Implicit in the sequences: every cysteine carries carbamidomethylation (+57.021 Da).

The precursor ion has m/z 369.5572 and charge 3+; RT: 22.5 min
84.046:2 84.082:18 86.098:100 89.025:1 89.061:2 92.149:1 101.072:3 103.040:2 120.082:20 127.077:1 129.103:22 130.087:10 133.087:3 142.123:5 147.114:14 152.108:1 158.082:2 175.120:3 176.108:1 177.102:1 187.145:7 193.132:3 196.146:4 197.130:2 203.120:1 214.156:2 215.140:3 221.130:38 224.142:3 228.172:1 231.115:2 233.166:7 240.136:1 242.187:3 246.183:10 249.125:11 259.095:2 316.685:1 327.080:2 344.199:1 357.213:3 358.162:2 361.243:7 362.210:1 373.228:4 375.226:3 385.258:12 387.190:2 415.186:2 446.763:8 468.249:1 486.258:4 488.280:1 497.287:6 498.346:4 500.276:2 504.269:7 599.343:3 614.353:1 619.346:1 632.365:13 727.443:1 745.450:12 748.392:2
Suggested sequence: ITFLKEEVK, very high
Theoretical neutral mass: 1105.6383 Da | Error: +10.3 ppm | Backbone bonds with an ion: 8 of 8 | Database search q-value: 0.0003
Annotated peaks: 84.046 is E-18 immonium; 84.082 is K-17 immonium; 86.098 is L/I immonium; 120.082 is F immonium; 129.103 is y_1-18; 130.087 is y_1-17; 147.114 is y_1; 187.145 is a_2; 197.130 is b_2-18; 215.140 is b_2; 221.130 is int TF-28; 228.172 is y_2-18; 231.115 is int TF-18; 242.187 is int LK; 246.183 is y_2; 249.125 is int TF; 259.095 is int EE; 316.685 is y_5(2+); 344.199 is b_3-18; 357.213 is y_3-18; 358.162 is int EEV; 362.210 is b_3; 373.228 is y_6(2+); 375.226 is y_3; 387.190 is int KEE; 446.763 is y_7(2+); 486.258 is y_4-18; 488.280 is y_8-18(2+); 497.287 is y_8(2+); 500.276 is int LKEE; 504.269 is y_4; 614.353 is y_5-18; 632.365 is y_5; 727.443 is y_6-18; 745.450 is y_6

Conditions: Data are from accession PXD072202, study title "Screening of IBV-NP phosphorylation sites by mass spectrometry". Species listed for the study: Influenza B virus and Influenza B virus (B/Yamanashi/61/2008). Experimental condition: strain: B/Yamanashi/61/2008; extract: in-gel tryptic digest. Digestion protease: trypsin. Mass spectrometer used: Q Exactive.